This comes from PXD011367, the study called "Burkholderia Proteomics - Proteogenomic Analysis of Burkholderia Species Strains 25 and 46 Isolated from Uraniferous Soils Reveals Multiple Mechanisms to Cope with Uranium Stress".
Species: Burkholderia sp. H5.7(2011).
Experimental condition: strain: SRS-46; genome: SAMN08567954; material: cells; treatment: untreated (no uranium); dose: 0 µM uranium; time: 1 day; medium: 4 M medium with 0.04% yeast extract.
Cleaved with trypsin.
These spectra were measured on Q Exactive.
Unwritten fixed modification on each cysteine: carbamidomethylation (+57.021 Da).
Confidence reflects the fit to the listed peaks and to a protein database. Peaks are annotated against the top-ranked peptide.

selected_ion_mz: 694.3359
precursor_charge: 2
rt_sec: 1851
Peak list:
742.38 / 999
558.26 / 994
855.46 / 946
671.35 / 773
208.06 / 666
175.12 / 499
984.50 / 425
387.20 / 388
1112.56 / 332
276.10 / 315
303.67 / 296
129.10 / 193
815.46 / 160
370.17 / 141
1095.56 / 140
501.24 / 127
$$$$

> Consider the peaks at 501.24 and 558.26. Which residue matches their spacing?
gap=57.02; residue=glycine (G); residue mass=57.02

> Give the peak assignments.
175.12 (y1), 387.20 (y3), 501.24 (y4), 558.26 (y5), 671.35 (y6), 742.38 (y7), 855.46 (y8), 984.50 (y9), 1112.56 (y10), 276.10 (b3), 370.17 (y3-NH3), 1095.56 (y10-NH3)

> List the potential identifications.
GAM(+15.99)QELALGNPDR
Posterior probability: 0.99
Close rivals: nothing close

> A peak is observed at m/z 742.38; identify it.
The peak at m/z 742.38 belongs to y7, i.e. the last 7 residues (ALGNPDR), charge 1+.

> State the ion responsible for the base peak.
mz=742.38; ion=y7; description=the last 7 residues (ALGNPDR), charge 1+

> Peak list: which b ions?
b3.